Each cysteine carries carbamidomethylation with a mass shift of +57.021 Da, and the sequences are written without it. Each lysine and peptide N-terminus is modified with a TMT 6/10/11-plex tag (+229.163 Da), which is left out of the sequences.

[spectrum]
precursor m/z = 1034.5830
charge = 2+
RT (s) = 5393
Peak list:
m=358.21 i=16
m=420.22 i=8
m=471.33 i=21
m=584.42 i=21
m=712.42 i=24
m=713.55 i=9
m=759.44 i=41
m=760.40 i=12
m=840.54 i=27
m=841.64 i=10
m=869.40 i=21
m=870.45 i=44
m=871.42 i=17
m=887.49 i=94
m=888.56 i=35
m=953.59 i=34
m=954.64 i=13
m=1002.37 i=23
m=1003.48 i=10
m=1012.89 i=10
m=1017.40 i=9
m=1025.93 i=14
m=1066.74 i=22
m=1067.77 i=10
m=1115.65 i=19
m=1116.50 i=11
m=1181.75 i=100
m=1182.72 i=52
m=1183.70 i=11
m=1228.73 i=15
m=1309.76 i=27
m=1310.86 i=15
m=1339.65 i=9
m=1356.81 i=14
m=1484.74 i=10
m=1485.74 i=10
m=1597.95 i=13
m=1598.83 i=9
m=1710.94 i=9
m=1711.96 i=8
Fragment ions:
m/z 420.22: y4
m/z 759.44: y7 +PLE
m/z 887.49: y8 +Q
m/z 1002.37: y9 +D
m/z 1115.65: y10 +L
m/z 1228.73: y11 +L
m/z 1356.81: y12 +Q
m/z 1484.74: y13 +Q
m/z 1597.95: y14 +L
m/z 1710.94: y15 +L
m/z 358.21: b1 +Q
m/z 471.33: b2 +L
m/z 584.42: b3 +L
m/z 712.42: b4 +Q
m/z 840.54: b5 +Q
m/z 953.59: b6 +L
m/z 1066.74: b7 +L
m/z 1181.75: b8 +D
m/z 1309.76: b9 +Q
m/z 869.40: y8-H2O
m/z 870.45: y8-NH3
m/z 1339.65: y12-NH3
m/z 1025.93: parent-H2O++
m/z 713.55: b4 M+1
m/z 760.40: y7 M+1
m/z 841.64: b5 M+1
m/z 871.42: y8-NH3 M+1
m/z 888.56: y8 M+1
m/z 954.64: b6 M+1
m/z 1003.48: y9 M+1
m/z 1067.77: b7 M+1
m/z 1116.50: y10 M+1
m/z 1182.72: b8 M+1
m/z 1310.86: b9 M+1
m/z 1485.74: y13 M+1
m/z 1598.83: y14 M+1
m/z 1711.96: y15 M+1
Interpretation: QLLQQLLDQPLETSGR - 0.99
Monoisotopic mass: 2067.1527 Da | Mass error: -0.6 ppm | Matched intensity: 97% | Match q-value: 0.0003 | Protein's organism: Synechococcus elongatus | Precursor neutral mass: 2067.151 Da | Order not shown by the fragments: P10-E12, T13-R16

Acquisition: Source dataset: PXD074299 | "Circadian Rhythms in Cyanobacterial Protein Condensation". Source organism: Synechococcus elongatus PCC 7942 = FACHB-805. The sample: strain: PCC 7942; time: dawn; extract: insoluble pellet fraction. The peptides come from proteins digested with trypsin. Peptides were fragmented with CID and the spectra were recorded on Orbitrap Fusion Lumos. Low-resolution MS/MS; allow 0.5 m/z on fragment masses.